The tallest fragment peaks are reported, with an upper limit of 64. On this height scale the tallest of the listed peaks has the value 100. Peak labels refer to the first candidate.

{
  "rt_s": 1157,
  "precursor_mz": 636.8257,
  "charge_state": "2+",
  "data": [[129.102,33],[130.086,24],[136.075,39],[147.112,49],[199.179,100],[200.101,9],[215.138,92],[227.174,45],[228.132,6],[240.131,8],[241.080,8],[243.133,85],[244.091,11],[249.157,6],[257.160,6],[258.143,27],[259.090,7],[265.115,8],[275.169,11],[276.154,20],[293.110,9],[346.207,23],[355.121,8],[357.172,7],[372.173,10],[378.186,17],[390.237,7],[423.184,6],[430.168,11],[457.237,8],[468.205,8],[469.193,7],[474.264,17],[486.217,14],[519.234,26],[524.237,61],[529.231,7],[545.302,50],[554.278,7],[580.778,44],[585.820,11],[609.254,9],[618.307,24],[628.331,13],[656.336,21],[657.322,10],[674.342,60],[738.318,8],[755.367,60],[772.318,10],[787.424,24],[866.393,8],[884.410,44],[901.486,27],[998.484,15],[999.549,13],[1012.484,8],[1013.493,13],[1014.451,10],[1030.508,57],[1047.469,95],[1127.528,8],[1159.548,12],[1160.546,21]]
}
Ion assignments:
| m/z | ion |
|---|---|
| 147.112 | y1 |
| 275.169 | y2 |
| 346.207 | y3 |
| 474.264 | y4 |
| 545.302 | y5 |
| 674.342 | y6 |
| 787.424 | y7 |
| 1030.508 | y9 |
| 1159.548 | y10 |
| 243.133 | b2 |
| 372.173 | b3 |
| 486.217 | b4 |
| 998.484 | b9 |
| 129.102 | y1-H2O |
| 130.086 | y1-NH3 |
| 257.160 | y2-H2O |
| 258.143 | y2-NH3 |
| 457.237 | y4-NH3 |
| 656.336 | y6-H2O |
| 657.322 | y6-NH3 |
| 1013.493 | y9-NH3 |
| 468.205 | b4-H2O |
| 469.193 | b4-NH3 |
| 215.138 | a2 |
| 200.101 | internal AQ |
| 228.132 | internal NL |
| 241.080 | internal EE-H2O |
| 244.091 | internal EN |
| 259.090 | internal EE |
| 357.172 | internal ENL |
Candidate: LEENLEAQAQK (0.99)
Monoisotopic mass: 1271.6357 Da
Bonds covered: 10 of 10
Protein match: DNA polymerase alpha subunit B (div-1, Q21625)
Species: Caenorhabditis elegans
Observed mass: 1271.637 Da
Order taken from the database: none

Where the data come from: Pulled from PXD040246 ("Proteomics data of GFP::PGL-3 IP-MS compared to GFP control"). Origin (species): Caenorhabditis elegans. Sample conditions: material: embryos; treatment: heat stress (26 °C); extract: GFP-Trap immunoprecipitation. The protease used was trypsin. The mass spectrometer used was Orbitrap Exploris 480, with HCD as the fragmentation method.